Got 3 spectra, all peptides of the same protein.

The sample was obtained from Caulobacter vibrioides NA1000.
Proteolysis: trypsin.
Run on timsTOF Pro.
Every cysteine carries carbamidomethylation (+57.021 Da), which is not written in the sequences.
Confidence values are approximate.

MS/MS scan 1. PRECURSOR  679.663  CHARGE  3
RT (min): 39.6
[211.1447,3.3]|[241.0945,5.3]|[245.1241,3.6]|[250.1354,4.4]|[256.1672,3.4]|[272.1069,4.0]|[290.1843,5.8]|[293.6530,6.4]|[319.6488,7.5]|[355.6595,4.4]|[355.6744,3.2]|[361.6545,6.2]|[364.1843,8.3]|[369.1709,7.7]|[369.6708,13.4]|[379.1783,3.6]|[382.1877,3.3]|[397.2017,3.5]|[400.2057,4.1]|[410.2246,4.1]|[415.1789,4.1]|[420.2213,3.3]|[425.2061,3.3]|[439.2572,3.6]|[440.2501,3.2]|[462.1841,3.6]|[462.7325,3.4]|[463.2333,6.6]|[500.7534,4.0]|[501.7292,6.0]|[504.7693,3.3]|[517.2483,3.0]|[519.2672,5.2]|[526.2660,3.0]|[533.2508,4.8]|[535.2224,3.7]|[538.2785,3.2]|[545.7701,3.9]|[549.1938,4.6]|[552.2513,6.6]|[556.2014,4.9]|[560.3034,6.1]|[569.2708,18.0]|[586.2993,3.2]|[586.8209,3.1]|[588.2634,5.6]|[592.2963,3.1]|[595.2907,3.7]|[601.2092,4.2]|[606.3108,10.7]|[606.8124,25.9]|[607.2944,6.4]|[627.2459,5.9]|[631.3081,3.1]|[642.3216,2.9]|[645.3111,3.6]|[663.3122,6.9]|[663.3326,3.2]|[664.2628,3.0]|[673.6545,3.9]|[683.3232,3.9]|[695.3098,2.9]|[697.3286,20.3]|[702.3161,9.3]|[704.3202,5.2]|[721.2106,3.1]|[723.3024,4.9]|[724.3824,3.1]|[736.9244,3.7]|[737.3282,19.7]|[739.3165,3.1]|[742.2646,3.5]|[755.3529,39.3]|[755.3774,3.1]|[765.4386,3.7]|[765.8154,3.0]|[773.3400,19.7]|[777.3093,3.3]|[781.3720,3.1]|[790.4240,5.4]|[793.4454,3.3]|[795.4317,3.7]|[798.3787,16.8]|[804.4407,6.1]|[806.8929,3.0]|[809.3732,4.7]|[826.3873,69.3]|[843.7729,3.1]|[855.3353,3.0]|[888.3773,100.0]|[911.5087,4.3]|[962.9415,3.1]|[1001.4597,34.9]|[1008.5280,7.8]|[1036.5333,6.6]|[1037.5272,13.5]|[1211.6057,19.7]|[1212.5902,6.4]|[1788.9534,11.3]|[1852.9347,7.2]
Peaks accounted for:
y3 +YDK: 425.2061
y4 +Y: 588.2634
y5 +N: 702.3161
y6 +A: 773.3400
y7 +D: 888.3773
y8 +L: 1001.4597
y10 +PI: 1211.6057
y10 2+: 606.3108
b4: 569.2708
b5 +W: 755.3529
b6 +A: 826.3873
b8 +PI: 1036.5333
b13 2+: 806.8929
b4-NH3: 552.2513
b5-H2O: 737.3282
b5-H2O 2+: 369.1709
b5-NH3 2+: 369.6708
b6-NH3: 809.3732
b13-NH3 2+: 798.3787
a8: 1008.5280
p-H2O 3+: 673.6545
PI internal: 211.1447
PILD internal: 439.2572
NYYD internal: 556.2014
Matches:
1) KYYNWAPILDANYYDK - 99%

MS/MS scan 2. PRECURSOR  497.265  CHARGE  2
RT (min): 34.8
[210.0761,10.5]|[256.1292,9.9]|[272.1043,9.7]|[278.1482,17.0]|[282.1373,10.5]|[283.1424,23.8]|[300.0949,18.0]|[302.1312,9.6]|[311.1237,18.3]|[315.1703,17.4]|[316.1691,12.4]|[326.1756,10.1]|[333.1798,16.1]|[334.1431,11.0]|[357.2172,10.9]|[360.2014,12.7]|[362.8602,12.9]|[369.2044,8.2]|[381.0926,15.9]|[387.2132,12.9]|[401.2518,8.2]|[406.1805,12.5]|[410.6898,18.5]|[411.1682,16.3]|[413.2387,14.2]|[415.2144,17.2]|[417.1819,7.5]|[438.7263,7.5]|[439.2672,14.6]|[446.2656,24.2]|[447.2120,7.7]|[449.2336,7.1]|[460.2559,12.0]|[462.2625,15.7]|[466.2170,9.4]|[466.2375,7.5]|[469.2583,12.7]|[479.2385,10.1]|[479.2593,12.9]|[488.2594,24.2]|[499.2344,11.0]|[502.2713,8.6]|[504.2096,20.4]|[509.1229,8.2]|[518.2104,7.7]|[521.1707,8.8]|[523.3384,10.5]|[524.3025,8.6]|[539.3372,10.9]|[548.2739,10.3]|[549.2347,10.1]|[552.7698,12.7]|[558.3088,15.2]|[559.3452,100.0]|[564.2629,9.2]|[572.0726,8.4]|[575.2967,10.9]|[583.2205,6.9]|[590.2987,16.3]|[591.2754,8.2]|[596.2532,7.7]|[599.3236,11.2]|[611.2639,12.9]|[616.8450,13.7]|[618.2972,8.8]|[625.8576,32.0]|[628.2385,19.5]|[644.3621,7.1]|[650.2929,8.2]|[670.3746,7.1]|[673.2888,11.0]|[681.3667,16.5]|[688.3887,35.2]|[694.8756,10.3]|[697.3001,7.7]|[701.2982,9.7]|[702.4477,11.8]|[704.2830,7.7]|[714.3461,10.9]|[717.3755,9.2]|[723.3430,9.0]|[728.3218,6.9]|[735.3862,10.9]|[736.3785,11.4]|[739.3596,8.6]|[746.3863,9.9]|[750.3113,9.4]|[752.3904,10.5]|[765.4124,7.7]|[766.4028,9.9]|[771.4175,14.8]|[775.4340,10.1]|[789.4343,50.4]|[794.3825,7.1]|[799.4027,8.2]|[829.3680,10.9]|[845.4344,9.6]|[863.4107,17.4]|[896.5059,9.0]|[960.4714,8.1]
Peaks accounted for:
y3 +ADK: 333.1798
y4 +L: 446.2656
y5 +I: 559.3452
y6 +E: 688.3887
y7 +T: 789.4343
b5: 548.2739
y3-H2O: 315.1703
y6-H2O: 670.3746
y7-H2O: 771.4175
b4-H2O: 417.1819
a3: 278.1482
p-H2O 2+: 488.2594
ILAD internal: 413.2387
Matches:
1) GFTEILADK - 99%

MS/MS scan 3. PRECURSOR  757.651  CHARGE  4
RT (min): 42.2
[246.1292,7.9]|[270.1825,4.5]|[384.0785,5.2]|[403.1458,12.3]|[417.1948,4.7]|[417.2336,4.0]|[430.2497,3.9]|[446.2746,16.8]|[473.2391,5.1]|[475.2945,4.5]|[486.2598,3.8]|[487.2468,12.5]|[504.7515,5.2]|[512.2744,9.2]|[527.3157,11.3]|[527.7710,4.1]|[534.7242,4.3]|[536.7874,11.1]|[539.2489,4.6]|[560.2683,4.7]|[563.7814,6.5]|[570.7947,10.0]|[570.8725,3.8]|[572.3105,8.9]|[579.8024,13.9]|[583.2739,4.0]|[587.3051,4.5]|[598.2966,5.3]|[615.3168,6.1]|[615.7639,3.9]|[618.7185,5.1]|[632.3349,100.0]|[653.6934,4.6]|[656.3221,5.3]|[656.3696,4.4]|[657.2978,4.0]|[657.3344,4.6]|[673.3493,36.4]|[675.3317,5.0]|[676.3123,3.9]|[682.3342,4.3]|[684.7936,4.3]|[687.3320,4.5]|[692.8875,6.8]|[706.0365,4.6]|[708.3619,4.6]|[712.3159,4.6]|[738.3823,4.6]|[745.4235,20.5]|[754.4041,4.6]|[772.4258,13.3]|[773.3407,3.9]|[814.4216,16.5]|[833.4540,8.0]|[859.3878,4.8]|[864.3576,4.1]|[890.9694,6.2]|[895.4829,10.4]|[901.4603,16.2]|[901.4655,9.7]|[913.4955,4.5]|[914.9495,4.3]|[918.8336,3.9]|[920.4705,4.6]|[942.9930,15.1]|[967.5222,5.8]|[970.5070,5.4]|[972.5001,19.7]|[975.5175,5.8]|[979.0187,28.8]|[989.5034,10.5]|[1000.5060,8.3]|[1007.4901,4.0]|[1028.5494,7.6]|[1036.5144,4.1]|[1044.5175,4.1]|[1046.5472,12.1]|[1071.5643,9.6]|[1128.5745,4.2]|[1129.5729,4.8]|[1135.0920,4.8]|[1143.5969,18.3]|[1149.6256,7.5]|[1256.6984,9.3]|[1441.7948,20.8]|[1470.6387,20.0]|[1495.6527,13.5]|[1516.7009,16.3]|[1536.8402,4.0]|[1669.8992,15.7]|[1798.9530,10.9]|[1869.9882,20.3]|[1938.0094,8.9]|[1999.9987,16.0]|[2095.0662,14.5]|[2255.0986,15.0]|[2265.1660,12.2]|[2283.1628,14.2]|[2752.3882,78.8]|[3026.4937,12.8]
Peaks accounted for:
y4: 446.2746
y6 +GE: 632.3349
y7 +I: 745.4235
y10 +DVS: 1046.5472
y11 +P: 1143.5969
y11 2+: 572.3105
y12 +L: 1256.6984
y13 2+ +K: 692.8875
y14 +G: 1441.7948
y16 +DI: 1669.8992
y17 +E: 1798.9530
y18 +A: 1869.9882
y19 2+ +S: 979.0187
y20 2+ +V: 1028.5494
y22 2+ +EA: 1128.5745
b4: 473.2391
b5 +S: 560.2683
b6 +I: 673.3493
b7 +V: 772.4258
b8 +E: 901.4603
b9 +A: 972.5001
b10 +V: 1071.5643
b11 2+ +S: 579.8024
b12 2+ +A: 615.3168
b18 2+: 942.9930
b22: 2283.1628
y9-H2O: 913.4955
y11-NH3 2+: 563.7814
y17-H2O 2+: 890.9694
y19-NH3 2+: 970.5070
b6-NH3: 656.3221
b7-H2O: 754.4041
b10-NH3 2+: 527.7710
b11-H2O 2+: 570.7947
b22-H2O: 2265.1660
SAED internal: 403.1458
PDVSI internal: 512.2744
Matches:
1) KNETSIVEAVSAEDIGKLPDVSIGESIAR - 99%

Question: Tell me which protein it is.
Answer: TonB-dependent receptor (CCNA_01830, A0A0H3CAE7).

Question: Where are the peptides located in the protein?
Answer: KNETSIVEAVSAEDIGKLPDVSIGESIAR (71-99), KYYNWAPILDANYYDK (557-572), GFTEILADK (875-883).

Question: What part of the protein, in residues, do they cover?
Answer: 6%, that is 54 of 953 residues.